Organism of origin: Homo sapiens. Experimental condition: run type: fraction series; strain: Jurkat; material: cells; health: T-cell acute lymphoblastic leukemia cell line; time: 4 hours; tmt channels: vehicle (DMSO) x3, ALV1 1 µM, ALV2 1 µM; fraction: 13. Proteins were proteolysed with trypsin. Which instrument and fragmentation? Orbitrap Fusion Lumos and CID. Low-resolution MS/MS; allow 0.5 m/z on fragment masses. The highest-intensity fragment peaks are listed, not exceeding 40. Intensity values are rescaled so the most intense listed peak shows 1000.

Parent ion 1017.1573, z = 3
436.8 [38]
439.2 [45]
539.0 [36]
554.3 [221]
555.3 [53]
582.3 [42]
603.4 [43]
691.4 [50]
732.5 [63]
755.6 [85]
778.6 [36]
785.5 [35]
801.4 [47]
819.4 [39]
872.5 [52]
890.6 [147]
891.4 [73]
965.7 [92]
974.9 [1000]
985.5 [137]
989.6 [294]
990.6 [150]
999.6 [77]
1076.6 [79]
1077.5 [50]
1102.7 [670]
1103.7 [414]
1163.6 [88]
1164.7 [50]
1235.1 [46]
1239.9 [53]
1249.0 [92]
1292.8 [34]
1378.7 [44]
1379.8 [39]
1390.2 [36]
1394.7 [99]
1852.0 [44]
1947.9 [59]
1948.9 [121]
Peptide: [+229.1629]-EMLESAVLPPEDMSQSGPSGSHPQGPR
Probability: 0.99
Runners-up: n/a
Formula: C125[13C]4H206N35[15N]O45S2
Calculated mass: 3048.4484 Da
Matched intensity: 85%
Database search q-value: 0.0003
From protein: Ribosomal RNA processing protein 1 homolog B (RRP1B, Q14684)
Species: Homo sapiens
Order not fixed by the main ion series: E1-L3, P9-D12, S14-Q15, G17-G20, P23-R27
Peak annotations: 554.3 y(5); 691.4 y(6); 778.6 y(7); 1076.6 y(11); 539.0 y(11)++; 1163.6 y(12); 582.3 y(12)++; 1378.7 y(14); 755.6 y(15)++; 1947.9 y(19); 974.9 y(19)++; 603.4 b(3); 732.5 b(4); 819.4 b(5); 890.6 b(6); 989.6 b(7); 1102.7 b(8); 1249.0 b(22)++; 439.2 y(4)-H2O; 965.7 y(19)-H2O++; 801.4 b(5)-H2O; 872.5 b(6)-H2O; 555.3 y(5) isotope; 891.4 b(6) isotope; 990.6 b(7) isotope; 1077.5 y(11) isotope; 1103.7 b(8) isotope; 1164.7 y(12) isotope; 1379.8 y(14) isotope